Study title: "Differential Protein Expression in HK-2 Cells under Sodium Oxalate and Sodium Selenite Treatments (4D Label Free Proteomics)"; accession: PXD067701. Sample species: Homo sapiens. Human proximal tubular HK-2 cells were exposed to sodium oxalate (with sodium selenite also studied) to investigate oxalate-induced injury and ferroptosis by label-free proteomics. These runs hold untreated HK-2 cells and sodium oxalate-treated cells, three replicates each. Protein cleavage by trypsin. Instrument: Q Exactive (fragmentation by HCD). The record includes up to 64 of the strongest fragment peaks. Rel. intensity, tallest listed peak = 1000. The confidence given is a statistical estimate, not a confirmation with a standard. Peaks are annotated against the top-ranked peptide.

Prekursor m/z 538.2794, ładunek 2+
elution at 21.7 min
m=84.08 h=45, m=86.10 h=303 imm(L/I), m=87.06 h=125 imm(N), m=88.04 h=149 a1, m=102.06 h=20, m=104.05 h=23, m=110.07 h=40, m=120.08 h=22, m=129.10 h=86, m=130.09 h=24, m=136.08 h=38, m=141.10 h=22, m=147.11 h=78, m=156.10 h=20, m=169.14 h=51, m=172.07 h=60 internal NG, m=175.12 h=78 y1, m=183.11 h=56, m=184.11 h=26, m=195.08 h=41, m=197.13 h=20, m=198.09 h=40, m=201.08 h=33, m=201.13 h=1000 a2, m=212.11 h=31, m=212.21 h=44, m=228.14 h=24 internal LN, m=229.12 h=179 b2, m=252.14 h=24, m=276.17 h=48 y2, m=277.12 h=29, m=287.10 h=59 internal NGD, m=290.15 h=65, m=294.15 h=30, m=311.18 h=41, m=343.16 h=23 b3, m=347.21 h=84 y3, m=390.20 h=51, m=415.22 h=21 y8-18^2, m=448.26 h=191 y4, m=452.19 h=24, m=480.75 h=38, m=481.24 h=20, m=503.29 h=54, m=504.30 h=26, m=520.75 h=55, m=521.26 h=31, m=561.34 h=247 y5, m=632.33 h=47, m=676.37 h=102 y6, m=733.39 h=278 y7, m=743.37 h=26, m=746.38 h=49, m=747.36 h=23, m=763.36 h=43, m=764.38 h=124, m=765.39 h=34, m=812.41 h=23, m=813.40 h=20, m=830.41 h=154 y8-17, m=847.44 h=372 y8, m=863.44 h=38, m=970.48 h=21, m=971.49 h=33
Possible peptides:
  DLNGDLTATR, very high, 99%
Modifications: none
Calculated monoisotopic mass: 1074.5306 Da
Precursor mass error: +12.7 ppm
Intensity explained: 67%
Protein: Reticulocalbin-1 (RCN1, Q15293)
Neutral mass: 1074.544 Da
Order taken from the database: D1-L2